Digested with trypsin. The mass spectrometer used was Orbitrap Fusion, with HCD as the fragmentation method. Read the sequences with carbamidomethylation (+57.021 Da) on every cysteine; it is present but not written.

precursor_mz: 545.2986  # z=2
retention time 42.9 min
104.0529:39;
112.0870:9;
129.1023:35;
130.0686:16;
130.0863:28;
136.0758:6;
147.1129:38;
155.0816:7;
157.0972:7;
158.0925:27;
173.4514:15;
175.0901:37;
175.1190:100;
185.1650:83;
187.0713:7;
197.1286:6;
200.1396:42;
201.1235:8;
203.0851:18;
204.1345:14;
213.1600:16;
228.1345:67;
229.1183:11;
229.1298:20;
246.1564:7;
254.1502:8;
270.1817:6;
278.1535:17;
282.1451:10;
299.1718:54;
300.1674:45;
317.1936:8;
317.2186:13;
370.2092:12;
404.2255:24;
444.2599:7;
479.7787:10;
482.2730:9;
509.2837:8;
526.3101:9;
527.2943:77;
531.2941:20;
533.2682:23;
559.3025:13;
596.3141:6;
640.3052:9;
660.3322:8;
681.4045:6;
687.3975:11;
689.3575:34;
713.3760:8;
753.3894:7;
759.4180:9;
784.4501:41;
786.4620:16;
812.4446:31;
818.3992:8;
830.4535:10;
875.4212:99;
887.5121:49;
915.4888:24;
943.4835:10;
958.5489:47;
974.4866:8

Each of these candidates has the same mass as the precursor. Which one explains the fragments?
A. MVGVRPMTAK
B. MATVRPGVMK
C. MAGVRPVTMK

MATVRPGVMK, choice B. Matched b and y ions by option: 4 for A, 14 for B and 9 for C.

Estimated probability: 99%
Annotation:
* 887.5121 = y8
* 958.5489 = y9
* 784.4501 = a8
* 104.0529 = imm. M
* 147.1129 = y1
* 175.0901 = a2
* 129.1023 = y1-H2O
* 812.4446 = b8
* 130.0863 = y1-NH3
* 915.4888 = a9
* 531.2941 = y5
* 203.0851 = b2
* 278.1535 = y2
* 786.4620 = y7
* 559.3025 = b5
* 687.3975 = y6
* 943.4835 = b9
* 479.7787 = y9++
* 112.0870 = imm. R-NH3
* 713.3760 = b7
* 254.1502 = int. PGV
* 444.2599 = y8++